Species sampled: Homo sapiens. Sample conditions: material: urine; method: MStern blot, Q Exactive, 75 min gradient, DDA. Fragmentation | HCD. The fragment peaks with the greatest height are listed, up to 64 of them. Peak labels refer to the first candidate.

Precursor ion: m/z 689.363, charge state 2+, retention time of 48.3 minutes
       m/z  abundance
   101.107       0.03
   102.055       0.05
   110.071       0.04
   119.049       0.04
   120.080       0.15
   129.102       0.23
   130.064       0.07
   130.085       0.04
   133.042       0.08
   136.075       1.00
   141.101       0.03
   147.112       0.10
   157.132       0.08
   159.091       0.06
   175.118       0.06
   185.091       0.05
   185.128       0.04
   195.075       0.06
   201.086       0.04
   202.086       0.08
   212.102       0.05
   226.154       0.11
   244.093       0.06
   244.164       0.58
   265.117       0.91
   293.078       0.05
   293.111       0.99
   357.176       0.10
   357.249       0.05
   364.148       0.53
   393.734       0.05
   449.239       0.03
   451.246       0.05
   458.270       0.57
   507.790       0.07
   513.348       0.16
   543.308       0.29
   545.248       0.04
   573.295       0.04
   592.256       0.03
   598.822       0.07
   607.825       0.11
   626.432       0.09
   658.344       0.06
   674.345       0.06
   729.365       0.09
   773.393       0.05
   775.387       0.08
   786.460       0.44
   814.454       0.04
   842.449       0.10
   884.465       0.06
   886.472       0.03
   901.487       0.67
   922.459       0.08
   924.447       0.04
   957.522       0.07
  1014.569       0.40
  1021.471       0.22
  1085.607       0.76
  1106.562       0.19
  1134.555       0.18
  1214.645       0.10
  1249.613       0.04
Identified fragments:
101.107  K immonium
102.055  E immonium
129.102  y1-H2O
130.085  y1-NH3
133.042  C(cam) immonium
136.075  Y immonium
147.112  y1
157.132  int AL-CO
185.128  int AL
201.086  int EA
226.154  y2-H2O
244.164  y2
265.117  a2
293.111  b2
357.249  y3
364.148  b3
393.734  y6++
451.246  y7++
507.790  y8++
513.348  y4
543.308  y9++
545.248  int DC[Carbamidomethyl]LR
592.256  b5
598.822  y10-H2O++
607.825  y10++
626.432  y5
786.460  y6
884.465  y7-NH3
901.487  y7
1014.569  y8
1021.471  b8
1085.607  y9
1106.562  a9
1134.555  b9
1214.645  y10
Ranked matches:
* YEALDC[Carbamidomethyl]LRIPK | 0.99
Formula: C61H100N16O18S; Monoisotopic mass: 1376.7122 Da; Backbone bonds with an ion: 10 of 10; Source protein: Alpha-1-acid glycoprotein 1 (ORM1, P02763); Species: Homo sapiens; Order not fixed by the main ion series: none